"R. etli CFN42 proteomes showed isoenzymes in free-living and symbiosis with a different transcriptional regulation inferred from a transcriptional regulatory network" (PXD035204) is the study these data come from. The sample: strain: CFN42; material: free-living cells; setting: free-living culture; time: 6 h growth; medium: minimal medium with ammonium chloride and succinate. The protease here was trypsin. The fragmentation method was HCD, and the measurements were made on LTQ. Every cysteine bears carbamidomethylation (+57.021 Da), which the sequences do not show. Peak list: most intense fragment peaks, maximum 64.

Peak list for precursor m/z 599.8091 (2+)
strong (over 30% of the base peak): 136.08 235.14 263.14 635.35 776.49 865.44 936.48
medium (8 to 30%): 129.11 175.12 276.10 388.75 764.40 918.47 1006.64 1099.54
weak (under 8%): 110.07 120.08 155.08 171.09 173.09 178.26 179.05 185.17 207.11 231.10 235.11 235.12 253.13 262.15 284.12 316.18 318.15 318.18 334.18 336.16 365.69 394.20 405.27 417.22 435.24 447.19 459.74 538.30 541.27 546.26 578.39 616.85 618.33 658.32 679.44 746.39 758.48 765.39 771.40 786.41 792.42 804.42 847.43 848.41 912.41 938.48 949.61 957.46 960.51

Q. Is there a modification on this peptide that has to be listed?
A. No, there is none to report.

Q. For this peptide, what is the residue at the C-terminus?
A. That is arginine (R).

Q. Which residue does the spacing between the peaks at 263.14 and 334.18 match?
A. The spacing of 71.04 matches alanine (A), whose residue mass is 71.04.

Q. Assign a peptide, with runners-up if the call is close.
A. VYATEPYLSR
Probability: 99%
Lower-ranked matches: none in contention

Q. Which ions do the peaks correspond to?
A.
imm(Y): 136.08
int(AT-H2O): 155.08
int(AT): 173.09
y1: 175.12
int(YA-CO): 207.11
int(TE): 231.10
int(YA): 235.11
a2: 235.14
y2: 262.15
b2: 263.14
int(YAT-H2O): 318.15
y5++: 318.18
b3: 334.18
int(YAT): 336.16
y8-H2O++: 459.74
y4: 538.30
y9-H2O++: 541.27
b5-H2O: 546.26
y5-NH3: 618.33
y5: 635.35
y6-H2O: 746.39
y6: 764.40
y7-H2O: 847.43
y7-NH3: 848.41
y7: 865.44
y8-H2O: 918.47
y8: 936.48
y9: 1099.54

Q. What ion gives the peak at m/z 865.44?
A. The peak at m/z 865.44 is the ion y7, which here means the last 7 residues (TEPYLSR), charge 1+.